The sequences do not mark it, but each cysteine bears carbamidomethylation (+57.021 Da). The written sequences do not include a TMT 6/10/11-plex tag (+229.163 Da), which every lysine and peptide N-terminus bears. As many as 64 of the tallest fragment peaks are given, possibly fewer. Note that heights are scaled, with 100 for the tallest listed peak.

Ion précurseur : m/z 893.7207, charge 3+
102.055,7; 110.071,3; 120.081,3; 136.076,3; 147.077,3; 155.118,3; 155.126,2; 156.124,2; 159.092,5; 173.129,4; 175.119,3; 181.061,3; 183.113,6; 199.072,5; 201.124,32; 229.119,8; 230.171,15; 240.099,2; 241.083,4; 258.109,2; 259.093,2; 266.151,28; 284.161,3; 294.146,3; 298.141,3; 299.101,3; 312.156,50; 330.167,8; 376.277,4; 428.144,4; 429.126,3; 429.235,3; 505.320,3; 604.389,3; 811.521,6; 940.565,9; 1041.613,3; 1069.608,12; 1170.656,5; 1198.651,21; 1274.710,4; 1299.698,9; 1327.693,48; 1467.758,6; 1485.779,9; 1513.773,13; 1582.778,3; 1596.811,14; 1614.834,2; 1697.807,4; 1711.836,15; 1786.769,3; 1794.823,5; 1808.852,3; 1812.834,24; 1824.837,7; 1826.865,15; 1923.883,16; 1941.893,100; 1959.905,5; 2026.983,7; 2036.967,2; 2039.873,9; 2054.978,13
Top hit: SKHEEEEWT(ph)DDDLVES(ph)L
Match confidence: 0.99
Lower-ranked matches: none
Mods: phosphorylation on T9 and phosphorylation on S16
Calculated mass: 2678.1444 Da
Precursor mass error: -1.5 ppm
Ions assigned:
102.055	E immonium
110.071	H immonium
159.092	W immonium
201.124	y2-98
229.119	internal DL
230.171	intact tag
241.083	internal EE-18
259.093	internal EE
299.101	y2
330.167	y3-98
428.144	y3
429.235	y4-98
811.521	b3
940.565	b4
1041.613	a5
1069.608	b5
1170.656	a6
1198.651	b6
1299.698	a7
1327.693	b7
1485.779	a8
1513.773	b8
1596.811	b9-98
1711.836	b10-98
1826.865	b11-98
1941.893	b12-98
2039.873	b12
2054.978	b13-98

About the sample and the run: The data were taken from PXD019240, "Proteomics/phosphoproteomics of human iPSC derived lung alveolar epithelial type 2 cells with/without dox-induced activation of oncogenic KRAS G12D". This one is from Homo sapiens. Conditions of this sample: strain: iPSC line with NKX2-1 GFP and SFTPC tdTomato reporters; material: iPSC-derived alveolar epithelial type 2 cells; genotype: doxycycline-inducible KRAS G12D in AAVS1; extract: phosphopeptide enrichment; tmt mix: doxycycline vs vehicle. Proteins were digested with trypsin. Which instrument? Q Exactive HF-X. Fragments with a clear isotope pattern were recalculated as singly charged ions.